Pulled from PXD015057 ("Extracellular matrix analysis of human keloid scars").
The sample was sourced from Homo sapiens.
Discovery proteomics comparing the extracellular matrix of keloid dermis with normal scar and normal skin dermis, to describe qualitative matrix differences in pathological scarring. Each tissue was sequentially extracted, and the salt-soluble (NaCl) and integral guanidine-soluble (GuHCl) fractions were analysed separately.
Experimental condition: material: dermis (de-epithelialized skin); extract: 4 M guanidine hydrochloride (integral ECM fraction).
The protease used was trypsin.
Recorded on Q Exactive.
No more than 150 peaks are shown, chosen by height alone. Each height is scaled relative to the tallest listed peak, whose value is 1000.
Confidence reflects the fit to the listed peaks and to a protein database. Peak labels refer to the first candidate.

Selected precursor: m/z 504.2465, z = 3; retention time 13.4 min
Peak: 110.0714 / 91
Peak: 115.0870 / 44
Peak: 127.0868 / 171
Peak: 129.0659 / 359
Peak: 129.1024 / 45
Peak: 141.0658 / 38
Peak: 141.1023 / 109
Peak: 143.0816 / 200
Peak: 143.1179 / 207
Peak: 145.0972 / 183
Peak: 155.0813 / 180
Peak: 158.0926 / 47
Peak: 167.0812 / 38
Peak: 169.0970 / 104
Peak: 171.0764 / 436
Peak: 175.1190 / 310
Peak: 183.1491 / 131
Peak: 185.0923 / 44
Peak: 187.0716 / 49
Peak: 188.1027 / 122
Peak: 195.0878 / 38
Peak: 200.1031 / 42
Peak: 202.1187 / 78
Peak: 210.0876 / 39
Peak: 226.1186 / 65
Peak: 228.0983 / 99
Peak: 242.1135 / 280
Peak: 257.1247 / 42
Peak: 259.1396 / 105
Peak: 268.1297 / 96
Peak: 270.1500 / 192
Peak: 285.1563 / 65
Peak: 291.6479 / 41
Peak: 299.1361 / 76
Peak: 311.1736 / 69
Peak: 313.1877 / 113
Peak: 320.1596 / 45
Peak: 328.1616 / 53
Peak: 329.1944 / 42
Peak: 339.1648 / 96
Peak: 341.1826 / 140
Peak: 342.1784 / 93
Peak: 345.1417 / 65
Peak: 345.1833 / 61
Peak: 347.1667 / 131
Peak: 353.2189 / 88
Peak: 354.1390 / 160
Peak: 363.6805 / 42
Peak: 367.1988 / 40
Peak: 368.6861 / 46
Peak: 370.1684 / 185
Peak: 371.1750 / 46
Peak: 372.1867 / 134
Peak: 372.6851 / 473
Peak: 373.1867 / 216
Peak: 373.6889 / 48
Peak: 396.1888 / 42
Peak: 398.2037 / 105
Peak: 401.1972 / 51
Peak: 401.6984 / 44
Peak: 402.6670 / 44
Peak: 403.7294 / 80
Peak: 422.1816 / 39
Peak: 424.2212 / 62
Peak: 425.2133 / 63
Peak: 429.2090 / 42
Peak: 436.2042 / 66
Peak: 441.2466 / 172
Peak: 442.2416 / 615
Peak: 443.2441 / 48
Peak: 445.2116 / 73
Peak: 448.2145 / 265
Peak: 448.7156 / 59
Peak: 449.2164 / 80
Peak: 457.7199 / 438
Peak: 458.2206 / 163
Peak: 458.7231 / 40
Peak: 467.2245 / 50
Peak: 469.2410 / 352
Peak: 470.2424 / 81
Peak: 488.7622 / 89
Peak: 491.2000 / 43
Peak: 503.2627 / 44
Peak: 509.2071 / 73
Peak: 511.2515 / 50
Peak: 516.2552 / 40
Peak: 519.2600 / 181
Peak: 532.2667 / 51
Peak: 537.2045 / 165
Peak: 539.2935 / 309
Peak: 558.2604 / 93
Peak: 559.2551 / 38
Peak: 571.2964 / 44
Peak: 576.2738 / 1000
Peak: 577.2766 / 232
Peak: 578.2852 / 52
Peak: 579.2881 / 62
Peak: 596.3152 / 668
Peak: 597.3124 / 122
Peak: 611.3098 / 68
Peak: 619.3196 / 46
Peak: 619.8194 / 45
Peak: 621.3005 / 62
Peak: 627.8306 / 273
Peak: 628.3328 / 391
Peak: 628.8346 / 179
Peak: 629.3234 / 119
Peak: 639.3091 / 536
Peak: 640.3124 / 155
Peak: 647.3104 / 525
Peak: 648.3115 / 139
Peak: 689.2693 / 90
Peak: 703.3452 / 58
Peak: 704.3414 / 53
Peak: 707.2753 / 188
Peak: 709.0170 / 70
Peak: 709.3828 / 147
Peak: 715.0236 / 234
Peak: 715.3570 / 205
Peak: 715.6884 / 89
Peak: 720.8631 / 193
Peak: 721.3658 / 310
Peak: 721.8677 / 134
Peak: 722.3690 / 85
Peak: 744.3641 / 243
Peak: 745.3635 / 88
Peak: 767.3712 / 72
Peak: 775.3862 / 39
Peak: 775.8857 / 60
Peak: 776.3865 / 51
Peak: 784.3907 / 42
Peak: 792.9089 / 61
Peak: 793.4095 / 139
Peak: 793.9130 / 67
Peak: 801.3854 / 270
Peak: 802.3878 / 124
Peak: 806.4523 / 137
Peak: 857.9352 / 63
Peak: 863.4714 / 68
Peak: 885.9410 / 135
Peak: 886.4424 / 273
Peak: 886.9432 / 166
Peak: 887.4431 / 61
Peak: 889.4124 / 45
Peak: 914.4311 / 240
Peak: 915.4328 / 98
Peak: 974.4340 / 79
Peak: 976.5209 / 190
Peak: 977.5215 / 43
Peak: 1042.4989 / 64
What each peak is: 129.0659 b2, 158.0926 y1-NH3, 175.1190 y1, 200.1031 internal-AGA, 226.1186 internal-GPA, 242.1135 b3, 268.1297 internal-P[Oxidation]GP, 285.1563 internal-GAVG, 299.1361 b4, 339.1648 internal-AP[Oxidation]GP, 341.1826 internal-P[Oxidation]GAV, 342.1784 a5, 345.1417 internal-ATGD, 347.1667 y3, 363.6805 y8-H2O++, 370.1684 b5, 371.1750 b5 isotope, 372.6851 y8++, 373.1867 y8++ isotope, 373.6889 y8++ 2nd isotope, 396.1888 internal-P[Oxidation]GPAG, 398.2037 internal-P[Oxidation]GAVG, 401.1972 y9++, 401.6984 y9++ isotope, 441.2466 a6, 448.2145 y4, 449.2164 y4 isotope, 457.7199 y10++, 458.2206 y10++ isotope, 458.7231 y10++ 2nd isotope, 467.2245 internal-P[Oxidation]GPAGA, 469.2410 b6, 470.2424 b6 isotope, 558.2604 y6-H2O, 576.2738 y6, 577.2766 y6 isotope, 578.2852 y6 2nd isotope, 579.2881 b8-H2O, 647.3104 y7, 648.3115 y7 isotope, 744.3641 y8, 745.3635 y8 isotope, 767.3712 b10, 801.3854 y9, 802.3878 y9 isotope, 914.4311 y10, 915.4328 y10 isotope, 1042.4989 y12
Candidates, best first:
  GAP[Oxidation]GAVGAP[Oxidation]GPAGATGDR (0.70)
  none of these (0.30)